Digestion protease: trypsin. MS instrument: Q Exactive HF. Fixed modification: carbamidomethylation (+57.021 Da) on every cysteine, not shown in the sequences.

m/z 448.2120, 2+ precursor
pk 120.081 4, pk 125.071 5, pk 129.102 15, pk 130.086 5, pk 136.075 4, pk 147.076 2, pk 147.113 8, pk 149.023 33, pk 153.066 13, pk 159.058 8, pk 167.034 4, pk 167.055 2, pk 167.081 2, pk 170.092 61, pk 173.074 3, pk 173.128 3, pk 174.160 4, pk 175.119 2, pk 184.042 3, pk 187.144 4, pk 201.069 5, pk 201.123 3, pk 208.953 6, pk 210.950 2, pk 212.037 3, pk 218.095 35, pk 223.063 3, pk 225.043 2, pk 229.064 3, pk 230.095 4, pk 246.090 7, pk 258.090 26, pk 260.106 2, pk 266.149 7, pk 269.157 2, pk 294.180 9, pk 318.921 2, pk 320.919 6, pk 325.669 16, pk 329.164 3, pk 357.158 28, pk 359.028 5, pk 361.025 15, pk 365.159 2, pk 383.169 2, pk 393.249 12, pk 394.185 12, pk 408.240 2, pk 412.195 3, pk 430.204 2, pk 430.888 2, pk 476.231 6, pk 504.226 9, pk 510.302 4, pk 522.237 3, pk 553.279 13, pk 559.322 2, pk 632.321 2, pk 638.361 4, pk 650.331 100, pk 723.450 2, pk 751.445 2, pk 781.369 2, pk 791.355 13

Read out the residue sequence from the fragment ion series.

The precursor ion at m/z 448.2120 carries charge 2+, so its neutral mass is 894.409 Da.

y series, read from the C-terminus, starting from water plus a proton (19.018):
y1 147.113: +128.095 = K
y2 294.180: +147.067 = F
y3 393.249: +99.069 = V
y4 553.279: +160.030 = C(+57.02)
y5 650.331: +97.052 = P
y6 781.369: +131.038 = M
Spacing between the final y ion and MH+: 114.05 = N

Result: NMPCVFK, 894.409 Da (calculated).

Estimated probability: 99%
Identified fragments:
147.113  y1
294.180  y2
393.249  y3
553.279  y4
650.331  y5
325.669  y5 2+
781.369  y6
246.090  b2
129.102  y1-H2O
130.086  y1-NH3
229.064  b2-NH3
218.095  a2
357.158  int(PCV)
504.226  int(PCVF)
120.081  imm. F